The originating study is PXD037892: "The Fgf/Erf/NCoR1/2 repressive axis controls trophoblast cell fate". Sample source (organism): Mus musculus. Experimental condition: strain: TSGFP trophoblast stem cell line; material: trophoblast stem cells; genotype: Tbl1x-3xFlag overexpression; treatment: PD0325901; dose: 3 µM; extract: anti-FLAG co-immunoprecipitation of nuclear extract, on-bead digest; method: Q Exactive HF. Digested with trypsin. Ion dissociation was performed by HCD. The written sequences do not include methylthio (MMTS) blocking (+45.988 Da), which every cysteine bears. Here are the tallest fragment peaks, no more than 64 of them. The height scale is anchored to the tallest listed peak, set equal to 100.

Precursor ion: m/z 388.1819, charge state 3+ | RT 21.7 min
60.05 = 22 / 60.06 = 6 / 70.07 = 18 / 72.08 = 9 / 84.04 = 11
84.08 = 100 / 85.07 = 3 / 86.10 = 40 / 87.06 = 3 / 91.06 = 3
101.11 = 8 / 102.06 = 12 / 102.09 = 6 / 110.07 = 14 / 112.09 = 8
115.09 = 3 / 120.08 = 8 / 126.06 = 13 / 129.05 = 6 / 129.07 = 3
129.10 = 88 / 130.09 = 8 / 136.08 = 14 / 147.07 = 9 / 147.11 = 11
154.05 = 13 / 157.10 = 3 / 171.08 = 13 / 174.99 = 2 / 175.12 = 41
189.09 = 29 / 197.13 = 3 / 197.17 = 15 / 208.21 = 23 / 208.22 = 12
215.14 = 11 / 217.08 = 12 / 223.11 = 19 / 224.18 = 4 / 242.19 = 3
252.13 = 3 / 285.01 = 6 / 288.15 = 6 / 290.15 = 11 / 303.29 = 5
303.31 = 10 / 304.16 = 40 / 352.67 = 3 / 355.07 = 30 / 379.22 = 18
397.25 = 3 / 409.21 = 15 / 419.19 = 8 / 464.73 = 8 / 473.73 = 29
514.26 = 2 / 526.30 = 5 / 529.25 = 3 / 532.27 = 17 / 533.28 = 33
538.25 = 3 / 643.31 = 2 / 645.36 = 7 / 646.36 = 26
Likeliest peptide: SEELERDER, very high
Mods: none
Formula: C45H75N15O21
Calculated mass: 1161.5262 Da
Error: -2.0 ppm
Backbone bonds with an ion: 8 of 8
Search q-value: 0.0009
Protein match: Zinc finger CCCH domain-containing protein 13 (Zc3h13, E9Q784)
Residues: 712-720
Precursor neutral mass: 1161.524 Da
Fragment ions: {"a1": 60.05, "imm E-H2O": 84.04, "imm L/I": 86.10, "imm E": 102.06, "imm R-NH3": 112.09, "y1": 175.12, "a2": 189.09, "b2": 217.08, "y4(2+)": 288.15, "y2": 304.16, "y5(2+)": 352.67, "y6(2+)": 409.21, "y3": 419.19, "y7-H2O(2+)": 464.73, "y7(2+)": 473.73, "LERD internal": 514.26, "y8-H2O(2+)": 529.25, "y8(2+)": 538.25}